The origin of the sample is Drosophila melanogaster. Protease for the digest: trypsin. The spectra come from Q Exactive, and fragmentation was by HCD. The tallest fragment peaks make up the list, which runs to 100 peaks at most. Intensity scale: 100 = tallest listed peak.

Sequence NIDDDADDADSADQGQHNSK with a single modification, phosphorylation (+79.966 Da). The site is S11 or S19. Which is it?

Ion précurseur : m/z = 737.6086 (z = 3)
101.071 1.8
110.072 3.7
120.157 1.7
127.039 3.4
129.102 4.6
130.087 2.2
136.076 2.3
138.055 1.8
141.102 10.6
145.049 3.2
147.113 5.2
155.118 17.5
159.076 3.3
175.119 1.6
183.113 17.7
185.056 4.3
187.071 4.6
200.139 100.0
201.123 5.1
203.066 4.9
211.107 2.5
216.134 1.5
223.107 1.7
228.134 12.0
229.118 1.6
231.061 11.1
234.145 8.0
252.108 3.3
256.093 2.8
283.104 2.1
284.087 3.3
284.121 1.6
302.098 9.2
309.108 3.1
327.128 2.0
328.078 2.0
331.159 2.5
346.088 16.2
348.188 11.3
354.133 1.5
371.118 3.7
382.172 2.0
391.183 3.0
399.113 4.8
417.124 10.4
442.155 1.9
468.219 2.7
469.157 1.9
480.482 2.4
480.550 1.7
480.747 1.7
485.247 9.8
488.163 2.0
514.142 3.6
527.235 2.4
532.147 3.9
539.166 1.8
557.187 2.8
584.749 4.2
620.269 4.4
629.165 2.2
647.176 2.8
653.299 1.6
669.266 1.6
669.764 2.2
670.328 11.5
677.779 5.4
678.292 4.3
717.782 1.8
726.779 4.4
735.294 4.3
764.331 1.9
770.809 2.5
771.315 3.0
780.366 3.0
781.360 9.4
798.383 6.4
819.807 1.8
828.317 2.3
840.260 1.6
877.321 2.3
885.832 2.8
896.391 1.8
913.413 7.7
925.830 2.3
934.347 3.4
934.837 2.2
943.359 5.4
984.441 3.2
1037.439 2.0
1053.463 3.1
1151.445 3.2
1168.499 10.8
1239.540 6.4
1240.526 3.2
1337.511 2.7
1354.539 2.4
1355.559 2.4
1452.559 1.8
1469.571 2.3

S11, not S19, is consistent with y(3) at 348.188, y(4) at 485.247 and y(6) at 670.328. The residue carrying it is S11: NIDDDADDADS(+79.97)ADQGQHNSK.

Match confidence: 0.99
Peaks accounted for:
ion	m/z
imm(Q)	101.071
imm(H)	110.072
y(1)-H2O	129.102
y(1)-NH3	130.087
y(1)	147.113
int(DA-CO)	159.076
int(DA)	187.071
a(2)	200.139
int(ID-CO)	201.123
int(DD-CO)	203.066
b(2)-NH3	211.107
y(2)-H2O	216.134
b(2)	228.134
int(ID)	229.118
int(DD)	231.061
y(2)	234.145
int(HN)	252.108
int(DDA)	302.098
y(3)-NH3	331.159
int(DDD)	346.088
y(3)	348.188
y(7)-NH3++	391.183
int(DDDA)	417.124
y(4)-NH3	468.219
y(4)	485.247
y(10)-H3PO4++	527.235
y(11)-H3PO4++	584.749
y(12)-H3PO4++	620.269
y(6)-NH3	653.299
y(12)++	669.266
y(12)++ M+1	669.764
y(6)	670.328
y(13)-H3PO4++	677.779
y(13)++	726.779
y(14)-H3PO4++	735.294
y(15)-H3PO4++	770.809
y(15)-H3PO4++ M+1	771.315
y(7)-H2O	780.366
y(7)-NH3	781.360
y(7)	798.383
y(15)++	819.807
y(16)++	877.321
y(17)-H3PO4++	885.832
y(8)-NH3	896.391
y(8)	913.413
y(17)-H2O++	925.830
y(17)++	934.837
y(18)-H3PO4++	943.359
y(9)	984.441
y(10)-H3PO4	1053.463
y(10)	1151.445
y(11)-H3PO4	1168.499
y(12)-H3PO4	1239.540
y(12)	1337.511
y(13)	1452.559
y(14)-H3PO4	1469.571